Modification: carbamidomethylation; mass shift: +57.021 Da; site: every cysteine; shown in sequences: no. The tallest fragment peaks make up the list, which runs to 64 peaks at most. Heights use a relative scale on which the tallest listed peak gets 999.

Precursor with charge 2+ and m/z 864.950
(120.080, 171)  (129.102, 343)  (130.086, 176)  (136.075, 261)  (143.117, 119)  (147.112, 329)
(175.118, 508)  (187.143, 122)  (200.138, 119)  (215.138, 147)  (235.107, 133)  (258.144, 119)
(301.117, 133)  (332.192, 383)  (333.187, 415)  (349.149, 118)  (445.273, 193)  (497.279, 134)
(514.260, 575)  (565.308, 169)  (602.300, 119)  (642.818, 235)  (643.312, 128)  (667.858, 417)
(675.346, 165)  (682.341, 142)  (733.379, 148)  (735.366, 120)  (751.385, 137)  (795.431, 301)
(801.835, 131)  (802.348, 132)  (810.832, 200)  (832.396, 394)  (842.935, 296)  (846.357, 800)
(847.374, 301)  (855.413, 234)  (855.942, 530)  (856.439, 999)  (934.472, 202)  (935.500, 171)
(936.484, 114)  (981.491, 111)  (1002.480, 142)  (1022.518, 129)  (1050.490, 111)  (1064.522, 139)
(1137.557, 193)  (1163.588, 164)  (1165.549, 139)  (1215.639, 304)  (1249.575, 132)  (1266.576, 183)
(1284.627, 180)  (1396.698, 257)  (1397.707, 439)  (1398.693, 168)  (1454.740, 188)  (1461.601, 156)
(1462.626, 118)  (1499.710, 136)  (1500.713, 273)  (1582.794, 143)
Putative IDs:
1) REVEPALGNGNFLGQK [secure, 99%]
Modifications: none
Intensity explained: 41%
Backbone bonds with an ion: 8 of 15
Specificity: one end was not made by the enzyme
Order not shown by the fragments: R1-E4, P5-A6, G8-N11
Assigned peaks: Imm-F at 120.080; y1-H2O+ at 129.102; y1-NH3+ at 130.086; y1+ at 147.112; y2-NH3+ at 258.144; y3+ at 332.192; y4+ at 445.273; b4+ at 514.260; b12++ at 642.818; b6+ at 682.341; b7+ at 795.431; prec-H2O++ at 855.942; prec-NH3++ at 856.439; y9+ at 934.472; b11+ at 1137.557; y12+ at 1215.639; b12+ at 1284.627; b13+ at 1397.707; b14+ at 1454.740; b15+ at 1582.794

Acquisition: Recorded for this sample: organism: Synechococcus; treatment: cyanophage infection. The protease used was trypsin. Setup: Q Exactive, HCD.